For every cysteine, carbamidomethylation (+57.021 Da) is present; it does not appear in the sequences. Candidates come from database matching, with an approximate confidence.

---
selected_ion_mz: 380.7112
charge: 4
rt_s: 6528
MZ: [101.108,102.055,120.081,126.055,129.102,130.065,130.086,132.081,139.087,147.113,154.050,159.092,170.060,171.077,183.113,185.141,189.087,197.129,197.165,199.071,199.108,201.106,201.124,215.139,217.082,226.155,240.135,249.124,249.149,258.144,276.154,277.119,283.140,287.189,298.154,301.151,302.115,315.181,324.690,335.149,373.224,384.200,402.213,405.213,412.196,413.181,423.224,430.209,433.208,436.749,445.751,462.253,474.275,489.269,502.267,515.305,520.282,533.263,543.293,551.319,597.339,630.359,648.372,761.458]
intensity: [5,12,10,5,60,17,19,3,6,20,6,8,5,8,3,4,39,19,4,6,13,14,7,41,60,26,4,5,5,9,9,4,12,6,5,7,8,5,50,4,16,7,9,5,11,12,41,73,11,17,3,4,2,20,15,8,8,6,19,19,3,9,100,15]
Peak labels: 147.113 -> y1; 276.154 -> y2; 423.224 -> y3; 551.319 -> y4; 648.372 -> y5; 324.690 -> y5^2; 761.458 -> y6; 445.751 -> y7^2; 489.269 -> y8^2; 315.181 -> b2; 430.209 -> b3; 543.293 -> b4; 129.102 -> y1-H2O; 130.086 -> y1-NH3; 258.144 -> y2-H2O; 405.213 -> y3-H2O; 630.359 -> y5-H2O; 436.749 -> y7-H2O^2; 298.154 -> b2-NH3; 412.196 -> b3-H2O; 413.181 -> b3-NH3; 101.108 -> a1; 287.189 -> a2; 402.213 -> a3; 183.113 -> int. LS-H2O; 189.087 -> int. SE-CO; 199.071 -> int. SE-H2O; 201.124 -> int. LS; 217.082 -> int. SE; 226.155 -> int. PK; 249.124 -> int. FE-CO; 277.119 -> int. FE; 302.115 -> int. WD; 373.224 -> int. PKF; 502.267 -> int. PKFE; 102.055 -> immonium E; 120.081 -> immonium F; 159.092 -> immonium W
Putative peptide: KWDLSELPKFEK
ID confidence: near certain, 99%
Other candidates: none in contention
Theoretical neutral mass: 1518.8082 Da
Error: +4.9 ppm
Intensity explained: 77%
Backbone bonds with an ion: 10 of 11
Source protein: Probable ATP-dependent RNA helicase DDX17 (DDX17, Q92841)
Taxon: Homo sapiens

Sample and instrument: Sample organism: Homo sapiens. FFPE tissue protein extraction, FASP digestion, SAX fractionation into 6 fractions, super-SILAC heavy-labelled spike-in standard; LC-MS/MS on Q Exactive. Sample conditions: material: prostate tissue, FFPE radical prostatectomy; extract: whole cell protein extract, FASP digest; method: super-SILAC spike-in, SAX fractionation, Q Exactive. The protease used was trypsin. The technique used to fragment the peptides was HCD.